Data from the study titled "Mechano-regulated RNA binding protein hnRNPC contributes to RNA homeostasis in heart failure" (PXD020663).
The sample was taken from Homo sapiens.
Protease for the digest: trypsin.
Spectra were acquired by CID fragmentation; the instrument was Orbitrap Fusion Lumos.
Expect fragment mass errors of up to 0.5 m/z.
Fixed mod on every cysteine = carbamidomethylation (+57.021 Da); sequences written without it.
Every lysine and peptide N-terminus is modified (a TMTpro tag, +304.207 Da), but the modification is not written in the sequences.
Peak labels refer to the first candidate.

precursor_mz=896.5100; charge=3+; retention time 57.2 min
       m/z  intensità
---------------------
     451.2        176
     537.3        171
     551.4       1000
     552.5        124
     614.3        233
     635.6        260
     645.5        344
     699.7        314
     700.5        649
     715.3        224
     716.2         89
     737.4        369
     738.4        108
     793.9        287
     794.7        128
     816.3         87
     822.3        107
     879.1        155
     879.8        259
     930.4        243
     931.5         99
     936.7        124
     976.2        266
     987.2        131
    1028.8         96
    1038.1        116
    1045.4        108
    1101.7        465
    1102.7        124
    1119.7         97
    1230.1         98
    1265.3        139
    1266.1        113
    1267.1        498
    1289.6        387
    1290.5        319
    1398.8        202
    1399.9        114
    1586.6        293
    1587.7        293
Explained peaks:
* 451.2 = y1 +K
* 614.3 = y2 +Y
* 715.3 = y3 +T
* 816.3 = y4 +T
* 930.4 = y5 +N
* 1045.4 = y6 +D
* 1289.6 = y8 +PF
* 645.5 = y8++
* 1586.6 = y11 +PAE
* 793.9 = y11++
* 976.2 = y15++
* 737.4 = b1 +K
* 1101.7 = b5
* 551.4 = b5++
* 635.6 = b7++ +PA
* 1398.8 = b8 +E
* 699.7 = b8++
* 822.3 = b10++ +PF
* 879.8 = b11++ +D
* 936.7 = b12++ +N
* 987.2 = b13++ +T
* 716.2 = y3 M+1
* 738.4 = b1 M+1
* 931.5 = y5 M+1
* 1102.7 = b5 M+1
* 1290.5 = y8 M+1
* 1399.9 = b8 M+1
* 1587.7 = y11 M+1
Best match: KPAPVPAEPFDNTTYK
ID confidence: 0.99
Error: -2.6 ppm
Backbone bonds with an ion: 10 of 15
Source protein: NADH dehydrogenase [ubiquinone] flavoprotein 3, mitochondrial (NDUFV3, P56181)
Protein positions: 57-72
Measured neutral mass: 2686.508 Da
Residues whose order the peaks leave open: P2-V5, P6-A7, P9-F10